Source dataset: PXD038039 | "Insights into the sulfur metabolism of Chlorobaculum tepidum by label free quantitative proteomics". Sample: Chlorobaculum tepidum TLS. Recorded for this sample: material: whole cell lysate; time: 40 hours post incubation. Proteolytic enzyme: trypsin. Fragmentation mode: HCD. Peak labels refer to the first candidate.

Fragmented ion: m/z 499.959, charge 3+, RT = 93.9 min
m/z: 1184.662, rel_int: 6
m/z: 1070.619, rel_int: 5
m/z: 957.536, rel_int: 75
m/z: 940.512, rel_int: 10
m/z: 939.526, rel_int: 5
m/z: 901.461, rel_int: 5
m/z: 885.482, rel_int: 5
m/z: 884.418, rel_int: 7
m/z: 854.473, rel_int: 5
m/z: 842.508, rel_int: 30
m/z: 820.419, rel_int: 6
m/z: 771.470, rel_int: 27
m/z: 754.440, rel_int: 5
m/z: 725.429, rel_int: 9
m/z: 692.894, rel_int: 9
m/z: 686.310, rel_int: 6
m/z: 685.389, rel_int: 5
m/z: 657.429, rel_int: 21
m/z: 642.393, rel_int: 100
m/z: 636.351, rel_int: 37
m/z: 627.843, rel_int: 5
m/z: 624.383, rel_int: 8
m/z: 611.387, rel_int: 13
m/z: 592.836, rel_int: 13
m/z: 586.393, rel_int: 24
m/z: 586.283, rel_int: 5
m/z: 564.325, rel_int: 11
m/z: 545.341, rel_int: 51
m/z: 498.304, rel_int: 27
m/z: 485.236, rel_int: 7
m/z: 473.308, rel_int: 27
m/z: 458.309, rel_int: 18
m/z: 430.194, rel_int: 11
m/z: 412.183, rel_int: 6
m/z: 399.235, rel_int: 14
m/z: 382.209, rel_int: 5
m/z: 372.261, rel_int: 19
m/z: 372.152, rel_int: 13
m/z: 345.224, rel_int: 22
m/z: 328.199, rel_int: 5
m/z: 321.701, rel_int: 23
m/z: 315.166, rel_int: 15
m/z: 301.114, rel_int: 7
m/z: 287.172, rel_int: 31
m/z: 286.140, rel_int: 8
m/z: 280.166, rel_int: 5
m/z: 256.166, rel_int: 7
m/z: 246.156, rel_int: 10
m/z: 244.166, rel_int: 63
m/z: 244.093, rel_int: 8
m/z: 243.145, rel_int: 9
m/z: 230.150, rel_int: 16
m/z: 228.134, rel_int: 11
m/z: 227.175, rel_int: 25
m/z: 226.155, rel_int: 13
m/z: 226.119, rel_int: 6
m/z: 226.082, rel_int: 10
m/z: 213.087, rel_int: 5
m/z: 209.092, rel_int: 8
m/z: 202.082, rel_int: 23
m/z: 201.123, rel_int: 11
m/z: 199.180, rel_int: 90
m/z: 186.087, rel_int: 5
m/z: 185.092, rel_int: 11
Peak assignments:
m/z 244.166: y2
m/z 372.261: y3
m/z 473.308: y4
m/z 586.393: y5
m/z 657.429: y6
m/z 771.470: y7
m/z 842.508: y8
m/z 957.536: y9
m/z 1070.619: y10
m/z 564.325: y11++
m/z 1184.662: y12
m/z 592.836: y12++
m/z 636.351: y13++
m/z 692.894: y14++
m/z 227.175: b2
m/z 226.155: y2-H2O
m/z 754.440: y7-NH3
m/z 939.526: y9-H2O
m/z 940.512: y9-NH3
m/z 627.843: y13-NH3++
m/z 199.180: a2
m/z 186.087: internal AN
m/z 201.123: internal LS
m/z 202.082: internal SGG
m/z 228.134: internal GGI
m/z 230.150: internal TK
m/z 286.140: internal GID
m/z 301.114: internal DAN
m/z 315.166: internal LSGG
m/z 372.152: internal DANA
Proposed sequence: ILSGGIDANALTKPK, 99%
Modified residues: none
Calculated monoisotopic mass: 1496.8562 Da
Matched intensity: 57%
Bonds covered: 13 of 14
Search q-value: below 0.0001
Measured neutral mass: 1496.855 Da
Order not fixed by the main ion series: P14-K15
Looks chimeric with: NKGVVLNEPSIVAR, charge 3, m/z 499.29; its peaks: b2 243.145, y2 246.156, y3 345.224, b4 399.235, y4 458.309, b5 498.304, y5 545.341, b6 611.387, y6 642.393, b7 725.429, b8 854.473, y8 885.482